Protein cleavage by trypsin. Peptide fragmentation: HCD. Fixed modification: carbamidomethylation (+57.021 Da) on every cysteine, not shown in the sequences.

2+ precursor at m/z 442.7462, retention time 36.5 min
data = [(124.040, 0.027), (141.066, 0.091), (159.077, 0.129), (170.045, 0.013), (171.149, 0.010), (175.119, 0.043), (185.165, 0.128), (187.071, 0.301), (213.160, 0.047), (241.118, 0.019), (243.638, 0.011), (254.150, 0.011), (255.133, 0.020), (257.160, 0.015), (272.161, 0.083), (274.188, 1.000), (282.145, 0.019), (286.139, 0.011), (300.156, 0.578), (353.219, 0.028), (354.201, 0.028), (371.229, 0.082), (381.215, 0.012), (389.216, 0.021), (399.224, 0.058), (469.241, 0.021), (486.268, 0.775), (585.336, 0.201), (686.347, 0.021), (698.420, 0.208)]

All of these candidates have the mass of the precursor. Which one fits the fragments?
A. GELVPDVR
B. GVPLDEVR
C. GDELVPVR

GELVPDVR, choice A. The b and y ion matches total 10 for A, 3 for B and 2 for C.

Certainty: secure, 99%
Peak labels: 175.119: y1 | 274.188: y2 | 389.216: y3 | 486.268: y4 | 243.638: y4++ | 585.336: y5 | 698.420: y6 | 187.071: b2 | 300.156: b3 | 399.224: b4 | 257.160: y2-NH3 | 469.241: y4-NH3 | 282.145: b3-H2O | 381.215: b4-H2O | 159.077: a2 | 272.161: a3 | 371.229: a4 | 185.165: int. LV-CO | 213.160: int. LV